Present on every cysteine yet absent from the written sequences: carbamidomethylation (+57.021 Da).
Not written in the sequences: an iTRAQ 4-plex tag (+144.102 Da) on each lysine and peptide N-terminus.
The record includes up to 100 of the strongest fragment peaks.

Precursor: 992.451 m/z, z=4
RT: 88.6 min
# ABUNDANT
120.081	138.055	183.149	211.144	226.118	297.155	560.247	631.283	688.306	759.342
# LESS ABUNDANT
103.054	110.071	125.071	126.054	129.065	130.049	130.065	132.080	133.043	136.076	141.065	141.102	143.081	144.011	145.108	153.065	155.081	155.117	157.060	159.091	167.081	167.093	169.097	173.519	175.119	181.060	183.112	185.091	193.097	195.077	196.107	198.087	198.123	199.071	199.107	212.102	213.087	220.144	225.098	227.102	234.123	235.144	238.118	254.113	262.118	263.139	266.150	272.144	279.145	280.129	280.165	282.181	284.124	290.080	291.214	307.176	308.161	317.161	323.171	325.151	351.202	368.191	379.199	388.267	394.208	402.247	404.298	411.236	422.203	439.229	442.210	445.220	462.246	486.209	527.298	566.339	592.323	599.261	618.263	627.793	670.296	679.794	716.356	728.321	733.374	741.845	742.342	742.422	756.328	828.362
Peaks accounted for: 618.263 is y6; 741.845 is y14++; 317.161 is b2 +GD; 445.220 is b3 +Q; 560.247 is b4 +D; 631.283 is b5 +A; 688.306 is b6 +G; 759.342 is b7 +A; 486.209 is y4-H2O; 670.296 is b6-H2O; 262.118 is int. GGF; 282.181 is int. PLA; 284.124 is int. APD; 297.155 is int. PQA; 439.229 is int. PQAAA; 599.261 is int. PQAAAC; 110.071 is immonium H; 120.081 is immonium F; 133.043 is immonium C(cam); 742.342 is y14++ M+1
Best candidate: GDQDAGACEVNPLACLPQAAACAPDLPAFSHGGFSHN
Assignment confidence: 60%
Other contenders: anything else, probability 40%

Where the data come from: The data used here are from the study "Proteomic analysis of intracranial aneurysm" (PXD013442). Sample: Homo sapiens. Sample conditions: material: brain vessel tissue; groups in itraq mix: control and three intracranial aneurysm subgroups (pooled). The proteins were cleaved with trypsin. Data were collected with HCD fragmentation on LTQ Orbitrap.